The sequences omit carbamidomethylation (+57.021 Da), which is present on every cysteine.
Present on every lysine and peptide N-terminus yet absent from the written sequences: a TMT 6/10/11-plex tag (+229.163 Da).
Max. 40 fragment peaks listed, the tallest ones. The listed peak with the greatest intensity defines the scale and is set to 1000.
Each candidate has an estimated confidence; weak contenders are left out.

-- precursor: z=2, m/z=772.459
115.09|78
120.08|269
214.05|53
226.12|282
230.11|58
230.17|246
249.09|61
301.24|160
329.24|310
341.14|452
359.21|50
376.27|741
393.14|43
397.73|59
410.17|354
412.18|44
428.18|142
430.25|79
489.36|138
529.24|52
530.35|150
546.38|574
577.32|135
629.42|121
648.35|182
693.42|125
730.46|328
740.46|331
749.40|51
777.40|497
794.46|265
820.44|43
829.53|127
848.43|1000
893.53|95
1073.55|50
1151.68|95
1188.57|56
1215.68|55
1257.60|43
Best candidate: VPAIAWM(ox)PGK, very likely, 90%
Explained intensity: 26%
Precursor neutral mass: 1542.903 Da
Order not fixed by the main ion series: P2-M7, P8-G9
Peak assignments: 376.27: y1 | 740.46: precursor-CH4SO²⁺ | 329.24: b1 | 230.17: whole tag | 301.24: a1 | 530.35: y3 | 1151.68: y9-CH4SO | 1215.68: y9
Likely interfering peptide: EAFAEAPQDSFVTM(ox)GIK (3+), giving 430.25: b2 | 489.36: y2 | 546.38: y3 | 577.32: b3 | 648.35: b4 | 693.42: y4 | 777.40: b5 | 794.46: y5 | 848.43: b6 | 893.53: y6 | 1073.55: b8 | 1188.57: b9

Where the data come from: Source organism: Oceanidesulfovibrio marinus. Sample conditions: run type: fraction series; strain: CS1; material: cells. The digesting enzyme was trypsin. Setup: Q Exactive Plus, HCD.